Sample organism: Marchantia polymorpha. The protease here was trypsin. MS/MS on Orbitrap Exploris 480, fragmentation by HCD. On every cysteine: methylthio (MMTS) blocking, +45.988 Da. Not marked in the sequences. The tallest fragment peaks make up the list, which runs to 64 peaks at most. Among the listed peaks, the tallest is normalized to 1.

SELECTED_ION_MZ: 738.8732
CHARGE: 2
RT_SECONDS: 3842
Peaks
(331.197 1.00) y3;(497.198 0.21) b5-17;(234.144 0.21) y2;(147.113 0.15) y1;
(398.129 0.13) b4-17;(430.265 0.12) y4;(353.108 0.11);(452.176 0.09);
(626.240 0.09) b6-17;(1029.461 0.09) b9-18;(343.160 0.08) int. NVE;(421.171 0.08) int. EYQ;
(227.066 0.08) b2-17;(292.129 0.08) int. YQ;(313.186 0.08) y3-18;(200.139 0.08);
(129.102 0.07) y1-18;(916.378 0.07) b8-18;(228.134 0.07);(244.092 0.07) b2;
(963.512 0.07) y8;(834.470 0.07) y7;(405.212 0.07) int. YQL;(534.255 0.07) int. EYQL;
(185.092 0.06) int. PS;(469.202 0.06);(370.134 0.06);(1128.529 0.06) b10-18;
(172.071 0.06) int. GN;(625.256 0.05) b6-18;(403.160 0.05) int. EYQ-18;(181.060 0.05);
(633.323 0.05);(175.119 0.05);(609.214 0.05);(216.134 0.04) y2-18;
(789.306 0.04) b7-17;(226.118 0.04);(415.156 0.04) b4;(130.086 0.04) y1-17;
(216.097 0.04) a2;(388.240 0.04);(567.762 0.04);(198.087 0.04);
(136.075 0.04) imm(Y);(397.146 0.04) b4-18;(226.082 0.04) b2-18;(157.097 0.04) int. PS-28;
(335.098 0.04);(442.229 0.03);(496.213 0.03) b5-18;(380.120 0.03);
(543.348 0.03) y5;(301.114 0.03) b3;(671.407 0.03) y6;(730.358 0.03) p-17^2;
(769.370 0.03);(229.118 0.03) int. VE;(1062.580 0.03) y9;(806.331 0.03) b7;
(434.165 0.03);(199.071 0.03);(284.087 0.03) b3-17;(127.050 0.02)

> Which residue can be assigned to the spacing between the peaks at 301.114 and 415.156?
The spacing comes out at 114.042. That corresponds to asparagine (N), residue mass 114.043.

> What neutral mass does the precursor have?
It comes to 1475.732 Da, via (m/z − 1.00728) × 2.

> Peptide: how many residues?
Residues: 13.

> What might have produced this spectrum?
QDGNVEYQLVPSK
Conf.: 90%
Other candidates: nothing close

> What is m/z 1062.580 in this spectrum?
What appears at m/z 1062.580 is y9, namely the last 9 residues (VEYQLVPSK), charge 1+.

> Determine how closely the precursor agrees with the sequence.
Against the calculated m/z of 738.8701, the error is +4.2 ppm.

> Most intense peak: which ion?
The peak at m/z 331.197 belongs to y3, i.e. the last 3 residues (PSK), charge 1+.

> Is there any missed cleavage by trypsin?
No missed sites.